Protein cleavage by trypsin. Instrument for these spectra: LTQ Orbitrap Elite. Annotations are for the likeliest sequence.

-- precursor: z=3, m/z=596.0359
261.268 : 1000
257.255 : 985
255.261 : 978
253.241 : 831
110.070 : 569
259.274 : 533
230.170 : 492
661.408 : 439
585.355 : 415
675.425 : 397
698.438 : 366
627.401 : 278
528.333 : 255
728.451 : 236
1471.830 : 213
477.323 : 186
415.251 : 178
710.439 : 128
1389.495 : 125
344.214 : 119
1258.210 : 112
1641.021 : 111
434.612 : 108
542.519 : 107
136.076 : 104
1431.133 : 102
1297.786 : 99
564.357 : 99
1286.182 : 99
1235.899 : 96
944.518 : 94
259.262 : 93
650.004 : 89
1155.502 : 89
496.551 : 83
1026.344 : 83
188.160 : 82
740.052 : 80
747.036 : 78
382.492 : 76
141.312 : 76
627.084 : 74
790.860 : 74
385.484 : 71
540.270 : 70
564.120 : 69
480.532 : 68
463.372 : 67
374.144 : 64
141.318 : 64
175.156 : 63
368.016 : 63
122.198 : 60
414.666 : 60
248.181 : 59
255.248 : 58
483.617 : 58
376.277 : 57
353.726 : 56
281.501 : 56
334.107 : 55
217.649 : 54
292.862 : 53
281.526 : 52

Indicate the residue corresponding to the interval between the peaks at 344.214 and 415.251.
They sit 71.037 apart, and that matches alanine (A) (residue mass 71.037).

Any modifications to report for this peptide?
Yes, this peptide carries a TMT 6/10/11-plex tag on the N-terminus and a TMT 6/10/11-plex tag on K12.

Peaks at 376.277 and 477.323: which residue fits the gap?
Observed 101.046, residue mass 101.048, matched to threonine (T).

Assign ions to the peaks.
intact tag = 230.170, y4 = 675.425, b4 = 627.401, b3 = 528.333, b5 = 728.451, y2 = 477.323, b2 = 415.251, b5-H2O = 710.439, b1 = 344.214, y1 = 376.277

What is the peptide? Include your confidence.
(tmt)-NALVTINRPTTK(tmt)
Assignment confidence: 99%
Other possibilities: none close
Likely also present: (tmt)-AIGNIHYQPSTK(tmt), charge 3, m/z 596.35; its peaks: y3 = 564.357, b4 = 585.355, y4 = 661.408, b5 = 698.438